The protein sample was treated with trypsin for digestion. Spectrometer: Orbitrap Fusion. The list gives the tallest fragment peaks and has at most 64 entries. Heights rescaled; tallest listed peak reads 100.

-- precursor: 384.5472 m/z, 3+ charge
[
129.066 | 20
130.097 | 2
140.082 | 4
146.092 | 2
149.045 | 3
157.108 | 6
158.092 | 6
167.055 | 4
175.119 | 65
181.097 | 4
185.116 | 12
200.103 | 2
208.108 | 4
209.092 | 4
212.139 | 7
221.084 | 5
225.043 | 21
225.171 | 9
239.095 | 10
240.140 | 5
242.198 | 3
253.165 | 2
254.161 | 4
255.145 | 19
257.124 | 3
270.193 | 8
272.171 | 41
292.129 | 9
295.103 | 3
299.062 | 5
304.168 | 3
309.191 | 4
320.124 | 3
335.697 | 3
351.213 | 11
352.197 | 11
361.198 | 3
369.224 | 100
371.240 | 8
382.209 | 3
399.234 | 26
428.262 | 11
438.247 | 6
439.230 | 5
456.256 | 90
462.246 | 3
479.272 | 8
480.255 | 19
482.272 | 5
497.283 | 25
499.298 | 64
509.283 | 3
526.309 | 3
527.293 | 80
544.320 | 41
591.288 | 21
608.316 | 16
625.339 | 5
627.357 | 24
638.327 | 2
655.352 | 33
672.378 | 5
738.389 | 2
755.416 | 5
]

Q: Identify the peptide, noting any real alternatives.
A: RLEGAQQPPR
Confidence in the match: almost certain

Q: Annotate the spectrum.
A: 129.066: int(GA), 157.108: y1-18, 158.092: y1-17, 175.119: y1, 185.116: y3^2+, 200.103: int(AQ), 242.198: a2, 253.165: b2-17, 254.161: y2-18, 255.145: y2-17, 257.124: int(QQ), 270.193: b2, 272.171: y2, 351.213: y3-18, 352.197: y3-17, 369.224: y3, 371.240: a3, 382.209: b3-17, 399.234: b3, 428.262: a4, 438.247: b4-18, 439.230: b4-17, 456.256: b4, 479.272: y4-18, 480.255: y4-17, 497.283: y4, 499.298: a5, 509.283: b5-18, 527.293: b5, 608.316: y5-17, 625.339: y5, 627.357: a6, 638.327: b6-17, 655.352: b6

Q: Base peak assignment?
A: m/z 369.224 is labelled y3, which refers to the last 3 residues (PPR), charge 1+.